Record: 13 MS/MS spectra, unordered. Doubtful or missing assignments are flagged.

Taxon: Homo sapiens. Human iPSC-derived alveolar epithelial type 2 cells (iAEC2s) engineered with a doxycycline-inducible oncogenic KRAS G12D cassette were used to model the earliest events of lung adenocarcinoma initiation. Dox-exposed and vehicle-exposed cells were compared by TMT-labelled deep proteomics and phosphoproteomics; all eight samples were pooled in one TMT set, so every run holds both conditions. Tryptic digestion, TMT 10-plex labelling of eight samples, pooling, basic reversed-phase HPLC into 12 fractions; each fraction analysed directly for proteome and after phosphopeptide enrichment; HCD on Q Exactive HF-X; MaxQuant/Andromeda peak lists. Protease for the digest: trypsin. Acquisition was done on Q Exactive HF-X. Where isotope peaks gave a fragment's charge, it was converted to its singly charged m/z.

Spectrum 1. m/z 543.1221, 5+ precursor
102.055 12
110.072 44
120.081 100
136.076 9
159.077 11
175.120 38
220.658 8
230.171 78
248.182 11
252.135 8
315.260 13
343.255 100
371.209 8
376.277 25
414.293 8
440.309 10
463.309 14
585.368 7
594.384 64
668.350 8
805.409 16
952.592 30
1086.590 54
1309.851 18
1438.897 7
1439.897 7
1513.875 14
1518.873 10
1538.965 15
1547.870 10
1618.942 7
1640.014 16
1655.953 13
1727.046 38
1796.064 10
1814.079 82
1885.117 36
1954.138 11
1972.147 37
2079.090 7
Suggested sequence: [TMT6plex]-LPPGFSASSTVEK[TMT6plex]PSK[TMT6plex]VHR
Match confidence: 0.90
Also possible: n/a
Identified fragments:
* 102.055 = immonium E
* 110.072 = immonium H
* 120.081 = immonium F
* 159.077 = int(SA)
* 175.120 = y1
* 230.171 = intact tag
* 252.135 = int(PPG)
* 315.260 = a1
* 343.255 = b1
* 440.309 = b2
* 594.384 = b4
* 952.592 = y6
* 1309.851 = y7
* 1438.897 = y8
* 1439.897 = y8 isotope
* 1796.064 = y12-NH3

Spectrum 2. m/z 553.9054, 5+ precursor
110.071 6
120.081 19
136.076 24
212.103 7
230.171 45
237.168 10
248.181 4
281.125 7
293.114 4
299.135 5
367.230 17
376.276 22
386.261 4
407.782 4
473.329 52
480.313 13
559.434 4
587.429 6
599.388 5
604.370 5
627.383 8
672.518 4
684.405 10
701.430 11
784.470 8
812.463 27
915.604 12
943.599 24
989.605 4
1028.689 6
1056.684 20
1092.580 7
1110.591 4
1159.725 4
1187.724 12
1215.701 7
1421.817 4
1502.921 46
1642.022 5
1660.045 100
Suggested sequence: [TMT6plex]-HLFGQPNSAYDFK[TMT6plex]TNNPK[TMT6plex]
Match confidence: 0.99
Also possible: n/a
Identified fragments:
* 110.071 = immonium H
* 120.081 = immonium F
* 136.076 = immonium Y
* 230.171 = intact tag
* 237.168 = y2++
* 281.125 = int(PNS-H2O)
* 299.135 = int(PNS)
* 367.230 = b1
* 376.276 = y1
* 473.329 = y2
* 480.313 = b2
* 599.388 = a3
* 627.383 = b3
* 684.405 = b4
* 784.470 = a5
* 812.463 = b5
* 1092.580 = b8-H2O
* 1110.591 = b8
* 1159.725 = y6
* 1421.817 = y8

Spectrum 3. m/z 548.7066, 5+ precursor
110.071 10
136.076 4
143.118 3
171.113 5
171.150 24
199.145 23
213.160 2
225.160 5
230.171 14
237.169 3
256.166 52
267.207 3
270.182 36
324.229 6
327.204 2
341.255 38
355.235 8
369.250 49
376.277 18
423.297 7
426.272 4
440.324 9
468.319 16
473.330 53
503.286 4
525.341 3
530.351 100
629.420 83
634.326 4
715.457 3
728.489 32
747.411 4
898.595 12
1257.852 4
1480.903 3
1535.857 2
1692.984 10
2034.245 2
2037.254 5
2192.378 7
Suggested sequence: [TMT6plex]-LC[Carbamidomethyl]MLYHPDK[TMT6plex]HRDPELK[TMT6plex]
Match confidence: 0.90
Also possible: n/a
Identified fragments:
* 110.071 = immonium H
* 136.076 = immonium Y
* 230.171 = intact tag
* 376.277 = y1
* 503.286 = b2
* 634.326 = b3
* 715.457 = y4
* 747.411 = b4
* 1480.903 = y8
* 1692.984 = y10

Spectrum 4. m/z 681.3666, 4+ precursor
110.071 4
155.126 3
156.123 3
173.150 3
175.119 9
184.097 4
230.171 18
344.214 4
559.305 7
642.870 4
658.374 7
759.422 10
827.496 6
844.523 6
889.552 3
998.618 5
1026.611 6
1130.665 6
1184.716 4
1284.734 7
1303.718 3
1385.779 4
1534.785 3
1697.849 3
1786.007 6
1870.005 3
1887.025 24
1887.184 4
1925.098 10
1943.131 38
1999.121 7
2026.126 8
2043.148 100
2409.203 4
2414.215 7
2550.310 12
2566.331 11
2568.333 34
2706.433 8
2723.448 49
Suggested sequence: [TMT6plex]-SSK[TMT6plex]QHYNC[Carbamidomethyl]EHSK[TMT6plex]INFR
Match confidence: 0.90
Also possible: n/a
Identified fragments:
* 110.071 = immonium H
* 175.119 = y1
* 230.171 = intact tag
* 889.552 = b4
* 998.618 = a5
* 1026.611 = b5
* 1130.665 = y7
* 1303.718 = b7

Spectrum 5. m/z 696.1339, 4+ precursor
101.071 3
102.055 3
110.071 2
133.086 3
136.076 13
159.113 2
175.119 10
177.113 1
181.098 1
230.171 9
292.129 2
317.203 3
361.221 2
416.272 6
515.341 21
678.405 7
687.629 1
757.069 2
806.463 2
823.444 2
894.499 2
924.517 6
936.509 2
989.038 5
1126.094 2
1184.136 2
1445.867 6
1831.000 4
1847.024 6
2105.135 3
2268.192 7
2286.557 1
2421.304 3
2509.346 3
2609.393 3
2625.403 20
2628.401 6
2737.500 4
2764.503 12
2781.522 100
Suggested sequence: [TMT6plex]-SVVYQETNGETRVEIK[TMT6plex]ESVR
Match confidence: 0.90
Also possible: n/a
Identified fragments:
* 101.071 = immonium Q
* 102.055 = immonium E
* 136.076 = immonium Y
* 175.119 = y1
* 230.171 = intact tag
* 317.203 = b1
* 361.221 = y3
* 416.272 = b2
* 515.341 = b3
* 678.405 = b4
* 806.463 = b5
* 1445.867 = y10
* 1847.024 = y14
* 2421.304 = b17
* 2781.522 = p

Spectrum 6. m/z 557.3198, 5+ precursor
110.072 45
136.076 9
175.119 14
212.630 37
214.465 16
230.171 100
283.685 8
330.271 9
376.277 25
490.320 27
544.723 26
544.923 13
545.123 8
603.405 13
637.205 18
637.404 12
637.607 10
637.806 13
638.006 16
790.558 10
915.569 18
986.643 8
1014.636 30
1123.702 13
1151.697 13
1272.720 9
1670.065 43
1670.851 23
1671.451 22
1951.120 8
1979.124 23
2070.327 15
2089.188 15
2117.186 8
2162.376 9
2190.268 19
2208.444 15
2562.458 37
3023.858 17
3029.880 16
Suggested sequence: [TMT6plex]-AQEK[TMT6plex]VHEM[Oxidation]EK[TMT6plex]EHLNK[TMT6plex]
Match confidence: 0.90
Also possible: n/a
Identified fragments:
* 110.072 = immonium H
* 230.171 = intact tag
* 376.277 = y1
* 490.320 = y2
* 603.405 = y3
* 915.569 = b4
* 986.643 = a5
* 1014.636 = b5
* 1123.702 = a6
* 1151.697 = b6
* 1979.124 = b11-CH4SO

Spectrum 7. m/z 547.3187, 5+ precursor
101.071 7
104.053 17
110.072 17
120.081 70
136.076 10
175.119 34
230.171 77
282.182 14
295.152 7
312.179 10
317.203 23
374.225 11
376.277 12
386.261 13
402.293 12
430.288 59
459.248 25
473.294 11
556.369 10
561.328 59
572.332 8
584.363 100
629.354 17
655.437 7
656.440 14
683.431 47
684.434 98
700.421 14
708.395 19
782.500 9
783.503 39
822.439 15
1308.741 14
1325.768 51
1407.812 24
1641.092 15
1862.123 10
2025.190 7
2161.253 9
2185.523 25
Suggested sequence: [TMT6plex]-SIMFNLK[TMT6plex]DPK[TMT6plex]NQGLFHR
Match confidence: 0.99
Also possible: n/a
Identified fragments:
* 101.071 = immonium Q
* 104.053 = immonium M
* 110.072 = immonium H
* 120.081 = immonium F
* 175.119 = y1
* 230.171 = intact tag
* 295.152 = y2-NH3
* 312.179 = y2
* 317.203 = b1
* 402.293 = a2
* 430.288 = b2
* 459.248 = y3
* 473.294 = int(K[TMT6plex]D)
* 561.328 = b3
* 572.332 = y4
* 629.354 = y5
* 683.431 = int(LK[TMT6plex]DP)
* 700.421 = int(NLK[TMT6plex]D)
* 708.395 = b4
* 822.439 = b5
* 1308.741 = y9-NH3
* 1325.768 = y9
* 1407.812 = b8
* 1862.123 = b10
* 2025.190 = y13
* 2161.253 = b13

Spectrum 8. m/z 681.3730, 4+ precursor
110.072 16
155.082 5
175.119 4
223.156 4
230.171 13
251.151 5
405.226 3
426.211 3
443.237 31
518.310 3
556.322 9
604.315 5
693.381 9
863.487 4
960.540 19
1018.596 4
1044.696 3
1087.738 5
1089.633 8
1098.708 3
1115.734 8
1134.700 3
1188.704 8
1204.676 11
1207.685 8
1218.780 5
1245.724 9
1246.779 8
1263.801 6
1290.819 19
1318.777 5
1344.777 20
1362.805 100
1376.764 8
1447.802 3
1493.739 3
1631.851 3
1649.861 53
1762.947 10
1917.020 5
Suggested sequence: [TMT6plex]-TASDGK[TMT6plex]AVGMASDIPGLHLPGGGR
Match confidence: 0.99
Also possible: n/a
Identified fragments:
* 110.072 = immonium H
* 155.082 = int(PG)
* 175.119 = y1
* 223.156 = int(LH-CO)
* 230.171 = intact tag
* 251.151 = int(LH)
* 405.226 = int(PGLH)
* 426.211 = y5-NH3
* 443.237 = y5
* 518.310 = int(PGLHL)
* 556.322 = y6
* 604.315 = b4
* 693.381 = y7
* 863.487 = y9
* 960.540 = y10
* 1018.596 = b6
* 1089.633 = b7
* 1188.704 = b8
* 1245.724 = b9
* 1376.764 = b10
* 1447.802 = b11
* 1631.851 = b13-H2O
* 1649.861 = b13
* 1762.947 = b14
* 1917.020 = b16

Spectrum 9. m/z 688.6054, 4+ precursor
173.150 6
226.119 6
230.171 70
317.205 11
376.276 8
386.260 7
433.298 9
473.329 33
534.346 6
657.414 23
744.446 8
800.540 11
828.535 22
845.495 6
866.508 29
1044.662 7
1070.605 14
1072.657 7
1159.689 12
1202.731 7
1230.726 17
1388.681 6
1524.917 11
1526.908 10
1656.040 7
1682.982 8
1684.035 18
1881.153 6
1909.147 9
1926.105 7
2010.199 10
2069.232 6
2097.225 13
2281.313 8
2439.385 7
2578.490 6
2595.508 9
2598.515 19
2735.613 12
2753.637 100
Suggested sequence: [TMT6plex]-RQDSDLVQC[Carbamidomethyl]GVTSPSSAEATGK[TMT6plex]
Match confidence: 0.60
Also possible: anything else [0.40]
Identified fragments:
* 230.171 = intact tag
* 376.276 = y1
* 433.298 = y2
* 534.346 = y3
* 1388.681 = b10

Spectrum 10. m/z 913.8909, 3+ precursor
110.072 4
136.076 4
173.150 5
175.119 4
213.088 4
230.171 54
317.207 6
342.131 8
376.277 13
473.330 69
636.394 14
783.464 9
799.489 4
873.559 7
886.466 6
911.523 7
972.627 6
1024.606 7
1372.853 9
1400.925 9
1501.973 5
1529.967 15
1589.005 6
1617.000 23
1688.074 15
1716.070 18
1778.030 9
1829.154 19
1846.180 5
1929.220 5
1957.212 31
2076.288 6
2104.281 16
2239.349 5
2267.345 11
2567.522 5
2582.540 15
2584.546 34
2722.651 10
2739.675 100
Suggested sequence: [TMT6plex]-SK[TMT6plex]AQVAK[TMT6plex]ESVLQFYPK[TMT6plex]
Match confidence: 0.99
Also possible: n/a
Identified fragments:
* 136.076 = immonium Y
* 230.171 = intact tag
* 317.207 = b1
* 376.277 = y1
* 473.330 = y2
* 636.394 = y3
* 783.464 = y4
* 873.559 = b4
* 911.523 = y5
* 972.627 = b5
* 1024.606 = y6
* 1400.925 = b7
* 1501.973 = a8
* 1529.967 = b8
* 1589.005 = a9
* 1617.000 = b9
* 1688.074 = a10
* 1716.070 = b10
* 1829.154 = b11
* 1929.220 = a12
* 1957.212 = b12
* 2076.288 = a13
* 2104.281 = b13
* 2239.349 = a14
* 2267.345 = b14
* 2739.675 = p

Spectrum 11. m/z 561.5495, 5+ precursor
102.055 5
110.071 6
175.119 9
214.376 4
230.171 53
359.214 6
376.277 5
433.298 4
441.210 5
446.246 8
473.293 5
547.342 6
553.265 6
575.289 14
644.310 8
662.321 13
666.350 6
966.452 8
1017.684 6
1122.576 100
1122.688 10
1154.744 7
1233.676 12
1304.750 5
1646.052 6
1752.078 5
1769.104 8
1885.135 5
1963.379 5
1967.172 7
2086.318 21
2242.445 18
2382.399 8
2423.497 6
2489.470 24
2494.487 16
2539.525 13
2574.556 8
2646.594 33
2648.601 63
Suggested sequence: [TMT6plex]-AEELEK[TMT6plex]PK[TMT6plex]ETEK[TMT6plex]VK[TMT6plex]
Match confidence: 0.60
Also possible: anything else [0.40]
Identified fragments:
* 102.055 = immonium E
* 230.171 = intact tag
* 376.277 = y1
* 1646.052 = y8

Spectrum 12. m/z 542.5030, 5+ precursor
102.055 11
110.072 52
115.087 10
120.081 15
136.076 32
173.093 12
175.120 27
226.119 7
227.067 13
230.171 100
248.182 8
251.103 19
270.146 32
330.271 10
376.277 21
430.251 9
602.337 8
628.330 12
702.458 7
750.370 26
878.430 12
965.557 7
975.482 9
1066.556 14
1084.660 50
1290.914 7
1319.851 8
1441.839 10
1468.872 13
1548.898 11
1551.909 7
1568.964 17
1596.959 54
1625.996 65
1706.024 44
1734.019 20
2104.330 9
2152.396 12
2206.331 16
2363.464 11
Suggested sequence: [TMT6plex]-MK[TMT6plex]PFK[TMT6plex]YNHPQGFFSHR
Match confidence: 0.90
Also possible: n/a
Identified fragments:
* 110.072 = immonium H
* 120.081 = immonium F
* 136.076 = immonium Y
* 175.120 = y1
* 230.171 = intact tag
* 750.370 = y6
* 878.430 = y7
* 975.482 = y8
* 1319.851 = b5
* 1568.964 = a7
* 1596.959 = b7
* 1706.024 = a8
* 1734.019 = b8

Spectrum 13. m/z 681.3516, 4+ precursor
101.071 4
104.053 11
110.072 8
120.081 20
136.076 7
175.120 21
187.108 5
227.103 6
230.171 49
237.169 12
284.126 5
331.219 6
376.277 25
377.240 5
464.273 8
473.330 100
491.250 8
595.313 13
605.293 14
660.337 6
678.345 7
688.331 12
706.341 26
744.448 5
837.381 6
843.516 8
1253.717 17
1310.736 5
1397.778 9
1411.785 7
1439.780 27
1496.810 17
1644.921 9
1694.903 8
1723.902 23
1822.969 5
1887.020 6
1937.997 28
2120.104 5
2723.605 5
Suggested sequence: [TMT6plex]-TC[Carbamidomethyl]NTMNQFVNK[TMT6plex]FNVLYDR
Match confidence: 0.90
Also possible: n/a
Identified fragments:
* 101.071 = immonium Q
* 104.053 = immonium M
* 120.081 = immonium F
* 136.076 = immonium Y
* 175.120 = y1
* 230.171 = intact tag
* 331.219 = b1
* 491.250 = b2
* 605.293 = b3
* 678.345 = a4
* 688.331 = b4-H2O
* 706.341 = b4
* 837.381 = b5
* 1397.778 = y9